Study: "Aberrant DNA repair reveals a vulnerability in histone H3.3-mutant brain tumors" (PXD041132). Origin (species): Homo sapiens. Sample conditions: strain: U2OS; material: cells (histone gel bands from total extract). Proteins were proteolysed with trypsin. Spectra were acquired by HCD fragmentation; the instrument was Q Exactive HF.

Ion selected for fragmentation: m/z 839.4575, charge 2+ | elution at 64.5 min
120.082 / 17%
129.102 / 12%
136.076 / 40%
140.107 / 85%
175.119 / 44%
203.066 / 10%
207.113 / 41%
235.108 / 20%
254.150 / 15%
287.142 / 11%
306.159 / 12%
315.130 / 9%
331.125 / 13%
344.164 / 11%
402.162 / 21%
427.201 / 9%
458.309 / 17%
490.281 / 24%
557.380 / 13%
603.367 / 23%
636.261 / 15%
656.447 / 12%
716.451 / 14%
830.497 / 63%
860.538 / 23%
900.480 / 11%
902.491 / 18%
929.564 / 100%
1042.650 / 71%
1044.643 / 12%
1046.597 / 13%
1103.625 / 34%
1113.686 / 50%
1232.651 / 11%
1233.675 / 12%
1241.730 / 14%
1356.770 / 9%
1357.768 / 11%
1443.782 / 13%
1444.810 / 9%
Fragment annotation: 929.564 -> y7, 1042.650 -> y8, 830.497 -> y6, 1113.686 -> y9, 175.119 -> y1, 207.113 -> a2, 136.076 -> immonium Y, 490.281 -> y3, 603.367 -> y4, 402.162 -> int. SDQA, 235.108 -> b2, 636.261 -> b6, 716.451 -> y5, 1241.730 -> y10, 331.125 -> int. SDQ, 306.159 -> y2, 1357.768 -> y11 isotope, 203.066 -> int. SD, 1356.770 -> y11, 315.130 -> int. DQA
Plausible peptides:
1) AYSDQAIVNLLK[+56.0262]MR (90%)
Modified residues: propionylation on K12; Formula: C74H124N20O22S; Theoretical neutral mass: 1676.8920 Da; Backbone bonds with an ion: 12 of 13; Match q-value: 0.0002; Protein match: Stalled ribosome sensor GCN1 (GCN1, Q92616); Organism: Homo sapiens